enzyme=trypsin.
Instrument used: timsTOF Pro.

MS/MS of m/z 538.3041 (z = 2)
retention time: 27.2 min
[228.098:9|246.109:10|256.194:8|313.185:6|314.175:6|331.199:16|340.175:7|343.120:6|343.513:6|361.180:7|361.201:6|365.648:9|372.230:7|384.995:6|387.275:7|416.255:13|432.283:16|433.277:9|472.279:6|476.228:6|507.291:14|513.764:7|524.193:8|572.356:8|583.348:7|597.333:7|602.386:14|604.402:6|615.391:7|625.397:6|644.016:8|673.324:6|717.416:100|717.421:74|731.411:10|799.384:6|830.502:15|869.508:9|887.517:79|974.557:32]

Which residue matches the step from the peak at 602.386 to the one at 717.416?
The difference is 115.030, which corresponds to asparagine (N) with deamidation, residue mass 115.027.

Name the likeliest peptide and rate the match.
TSGIN(+0.98)GIALTK
Probability: 0.99

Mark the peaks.
b3-18 at 228.098 | b3 at 246.109 | y4 at 432.283 | y6 at 602.386 | y7 at 717.416 | y8 at 830.502 | y9-18 at 869.508 | y9 at 887.517 | y10 at 974.557

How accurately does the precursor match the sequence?
The theoretical value, m/z 538.3033, yields a relative error of +1.4 ppm.

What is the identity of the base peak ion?
m/z 717.416 is identified as y7, representing the last 7 residues (NGIALTK), charge 1+.

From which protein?
Adenylosuccinate synthetase (purA, P0C115), residues 320 to 330.

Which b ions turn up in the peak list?
b3.